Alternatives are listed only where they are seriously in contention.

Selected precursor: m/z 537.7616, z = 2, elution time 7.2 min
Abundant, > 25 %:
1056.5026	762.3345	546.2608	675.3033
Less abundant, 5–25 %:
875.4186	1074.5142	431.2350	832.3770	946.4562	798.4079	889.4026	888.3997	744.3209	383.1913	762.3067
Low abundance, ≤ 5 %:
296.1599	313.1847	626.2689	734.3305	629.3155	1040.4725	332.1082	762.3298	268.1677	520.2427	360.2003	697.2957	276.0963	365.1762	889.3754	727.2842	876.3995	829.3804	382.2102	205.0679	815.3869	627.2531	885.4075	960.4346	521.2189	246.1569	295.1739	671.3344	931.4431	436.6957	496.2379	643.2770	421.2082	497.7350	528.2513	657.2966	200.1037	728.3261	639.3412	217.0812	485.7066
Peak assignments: y2 +AR = 246.1569; y3 +N = 360.2003; y4 +A = 431.2350; y5 +D = 546.2608; y6 +E = 675.3033; y7 +S = 762.3345; y8 +I = 875.4186; y9 +A = 946.4562; b2 +QA = 200.1037; b3 +I = 313.1847; y5-H2O = 528.2513; y6-H2O = 657.2966; y7-H2O = 744.3209; b3-H2O = 295.1739; b3-NH3 = 296.1599; b4-H2O = 382.2102; b4-NH3 = 383.1913; prec = 1074.5142; internal-SE = 217.0812; internal-SED = 332.1082
Best match: QAISEDANAR (almost certain, 99%)
Theoretical neutral mass: 1073.5102 Da
Precursor error: -1.4 ppm
Share of listed intensity explained: 54%
Backbone bonds with an ion: 8 of 9
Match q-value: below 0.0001
Species: Akkermansia muciniphila
Measured neutral mass: 1073.509 Da
Residues whose order the peaks leave open: A9-R10

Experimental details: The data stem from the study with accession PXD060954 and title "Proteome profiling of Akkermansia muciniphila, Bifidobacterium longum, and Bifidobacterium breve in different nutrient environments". This one is from Akkermansia muciniphila ATCC BAA-835. Conditions of this sample: strain: ATCC BAA-835; treatment: monoculture; medium: BHI base medium; material: cell pellet; time: 24 h. The proteins were cleaved with trypsin. What were the spectra measured on? timsTOF Pro.